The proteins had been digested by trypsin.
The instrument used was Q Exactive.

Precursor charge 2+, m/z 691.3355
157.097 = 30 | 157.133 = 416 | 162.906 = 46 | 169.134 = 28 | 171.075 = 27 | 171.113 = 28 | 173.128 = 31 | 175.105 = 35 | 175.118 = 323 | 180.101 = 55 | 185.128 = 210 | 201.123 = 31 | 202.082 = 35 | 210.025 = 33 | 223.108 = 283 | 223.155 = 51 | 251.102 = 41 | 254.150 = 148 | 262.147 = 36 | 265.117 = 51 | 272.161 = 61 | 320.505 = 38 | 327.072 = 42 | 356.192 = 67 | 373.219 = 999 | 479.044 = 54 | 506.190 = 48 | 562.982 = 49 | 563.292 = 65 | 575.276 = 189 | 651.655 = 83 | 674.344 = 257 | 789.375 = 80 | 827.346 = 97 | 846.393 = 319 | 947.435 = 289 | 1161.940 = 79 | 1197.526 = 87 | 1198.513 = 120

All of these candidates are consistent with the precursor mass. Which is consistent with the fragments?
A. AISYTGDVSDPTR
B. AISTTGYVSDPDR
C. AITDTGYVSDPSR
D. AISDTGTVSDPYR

Answer: A

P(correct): 0.99
Peak annotations: {"a2": 157.133, "IS-CO internal": 173.128, "y1": 175.118, "b2": 185.128, "IS internal": 201.123, "SY-CO internal": 223.108, "SY internal": 251.102, "b3-H2O": 254.150, "YT internal": 265.117, "b3": 272.161, "y3-NH3": 356.192, "y3": 373.219, "y5": 575.276, "y6": 674.344, "y7": 789.375, "y8": 846.393, "y9": 947.435, "y11": 1197.526}